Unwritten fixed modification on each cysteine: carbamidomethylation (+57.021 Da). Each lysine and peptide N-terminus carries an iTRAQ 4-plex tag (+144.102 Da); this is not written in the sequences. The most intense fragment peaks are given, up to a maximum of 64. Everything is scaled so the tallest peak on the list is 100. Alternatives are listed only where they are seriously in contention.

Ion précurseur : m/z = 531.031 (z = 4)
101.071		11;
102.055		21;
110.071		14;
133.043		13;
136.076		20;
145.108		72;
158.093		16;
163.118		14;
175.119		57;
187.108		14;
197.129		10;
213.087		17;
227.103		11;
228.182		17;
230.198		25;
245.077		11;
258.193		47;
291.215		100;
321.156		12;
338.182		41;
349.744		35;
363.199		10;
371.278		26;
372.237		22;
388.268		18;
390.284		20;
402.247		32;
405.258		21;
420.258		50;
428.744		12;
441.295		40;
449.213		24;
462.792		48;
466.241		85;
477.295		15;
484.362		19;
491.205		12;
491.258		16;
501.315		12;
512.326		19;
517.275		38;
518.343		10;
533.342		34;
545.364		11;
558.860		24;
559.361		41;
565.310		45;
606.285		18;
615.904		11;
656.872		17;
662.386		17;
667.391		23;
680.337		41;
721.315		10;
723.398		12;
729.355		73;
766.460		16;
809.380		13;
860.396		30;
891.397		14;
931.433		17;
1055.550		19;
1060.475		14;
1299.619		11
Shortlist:
#1 LPAKPEVSSDEDVQYR - 0.99
Modified residues: only the fixed ones; Chemical formula: C87[13C]6H149N23[15N]2O31; Theoretical neutral mass: 2120.0993 Da; Backbone bonds with an ion: 10 of 15; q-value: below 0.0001; From protein: Trifunctional enzyme subunit alpha, mitochondrial (Hadha, Q8BMS1); Residues: 661-676; Species: Mus musculus; Observed mass: 2120.095 Da; Stretches of unproven order: P2-K4, P5-E6, S8-D10
Fragment annotation:
* 175.119 = y1
* 338.182 = y2
* 466.241 = y3
* 565.310 = y4
* 680.337 = y5
* 809.380 = y6
* 258.193 = b1
* 349.744 = b4++
* 462.792 = b6++
* 512.326 = b7++
* 656.872 = b10++
* 158.093 = y1-NH3
* 321.156 = y2-NH3
* 449.213 = y3-NH3
* 230.198 = a1
* 441.295 = internal PAK
* 667.391 = internal PAKPE
* 766.460 = internal PAKPEV
* 101.071 = Q immonium
* 102.055 = E immonium
* 136.076 = Y immonium
* 145.108 = whole tag

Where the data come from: Species sampled: Mus musculus. Experimental condition: material: sperm; itraq mix: Cmtm4 knockout and wild type. Enzyme: trypsin. Analysis was carried out on Q Exactive.